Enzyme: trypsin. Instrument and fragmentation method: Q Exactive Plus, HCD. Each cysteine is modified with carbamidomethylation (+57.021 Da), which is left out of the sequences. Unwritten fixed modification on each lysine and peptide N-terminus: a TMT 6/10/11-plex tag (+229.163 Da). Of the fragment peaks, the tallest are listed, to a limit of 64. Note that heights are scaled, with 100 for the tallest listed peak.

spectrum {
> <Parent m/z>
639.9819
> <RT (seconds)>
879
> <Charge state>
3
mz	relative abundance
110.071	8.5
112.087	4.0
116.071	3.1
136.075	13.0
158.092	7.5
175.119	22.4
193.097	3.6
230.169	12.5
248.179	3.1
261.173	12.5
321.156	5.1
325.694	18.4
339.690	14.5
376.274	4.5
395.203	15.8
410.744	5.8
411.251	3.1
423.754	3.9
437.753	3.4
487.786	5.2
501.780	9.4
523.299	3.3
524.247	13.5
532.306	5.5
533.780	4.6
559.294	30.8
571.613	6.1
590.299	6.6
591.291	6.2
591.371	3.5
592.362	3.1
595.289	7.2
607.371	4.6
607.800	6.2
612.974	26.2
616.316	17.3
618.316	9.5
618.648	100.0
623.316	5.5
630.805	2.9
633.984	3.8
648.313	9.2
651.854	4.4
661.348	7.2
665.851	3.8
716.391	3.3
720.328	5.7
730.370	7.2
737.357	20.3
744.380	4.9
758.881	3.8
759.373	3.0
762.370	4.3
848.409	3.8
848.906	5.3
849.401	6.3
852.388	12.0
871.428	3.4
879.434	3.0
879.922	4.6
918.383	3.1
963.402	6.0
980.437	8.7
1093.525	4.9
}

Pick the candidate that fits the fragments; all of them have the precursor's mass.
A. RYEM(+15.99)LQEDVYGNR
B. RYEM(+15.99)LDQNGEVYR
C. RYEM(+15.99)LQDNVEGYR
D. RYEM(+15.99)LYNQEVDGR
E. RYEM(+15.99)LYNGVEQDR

It is C, RYEM(+15.99)LQDNVEGYR. The b and y ion matches total 6 for A, 8 for B, 13 for C, 4 for D and 4 for E.

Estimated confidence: high, 99%
Peak identities:
ion	m/z
immonium R-NH3	112.087
immonium Y	136.075
y1-NH3	158.092
y1	175.119
intact tag	230.169
y2-NH3	321.156
b3++	339.690
y3	395.203
y4	524.247
b2-NH3	532.306
b6++	533.780
b7++	591.291
p-CH4SO+++	618.648
y5	623.316
p-H2O+++	633.984
b8++	648.313
b3-NH3	661.348
y6-NH3	720.328
y6	737.357
b10++	762.370
y7	852.388
y8-NH3	963.402
y8	980.437
y9	1093.525